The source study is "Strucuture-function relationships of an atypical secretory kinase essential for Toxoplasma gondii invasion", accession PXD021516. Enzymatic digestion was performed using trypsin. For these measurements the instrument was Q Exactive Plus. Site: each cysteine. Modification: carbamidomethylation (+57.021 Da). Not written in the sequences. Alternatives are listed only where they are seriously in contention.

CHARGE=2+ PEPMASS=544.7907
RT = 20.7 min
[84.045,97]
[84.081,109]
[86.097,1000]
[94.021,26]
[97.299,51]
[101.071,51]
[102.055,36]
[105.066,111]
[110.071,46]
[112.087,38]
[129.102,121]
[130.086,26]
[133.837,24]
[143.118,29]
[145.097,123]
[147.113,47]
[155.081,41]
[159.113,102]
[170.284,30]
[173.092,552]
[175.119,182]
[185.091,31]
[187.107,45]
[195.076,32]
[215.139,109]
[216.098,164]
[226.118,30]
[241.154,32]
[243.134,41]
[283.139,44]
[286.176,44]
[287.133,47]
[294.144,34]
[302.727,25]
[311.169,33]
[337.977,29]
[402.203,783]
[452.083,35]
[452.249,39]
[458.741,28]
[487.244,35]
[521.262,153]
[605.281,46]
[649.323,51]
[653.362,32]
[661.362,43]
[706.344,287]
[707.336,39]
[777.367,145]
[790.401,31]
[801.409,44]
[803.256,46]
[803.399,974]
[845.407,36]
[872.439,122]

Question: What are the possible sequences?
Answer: TAIPGQSATSR
Confidence in the match: firm

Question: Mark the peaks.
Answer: {"84.045": "imm(Q-NH3)", "86.097": "imm(L/I)", "101.071": "imm(Q)", "112.087": "imm(R-NH3)", "145.097": "a2", "155.081": "b2-H2O", "173.092": "b2", "175.119": "y1", "216.098": "int QS", "283.139": "int PGQ", "286.176": "b3", "287.133": "int QSA", "402.203": "y8++", "458.741": "y9++", "521.262": "y5", "649.323": "y6", "706.344": "y7", "803.399": "y8"}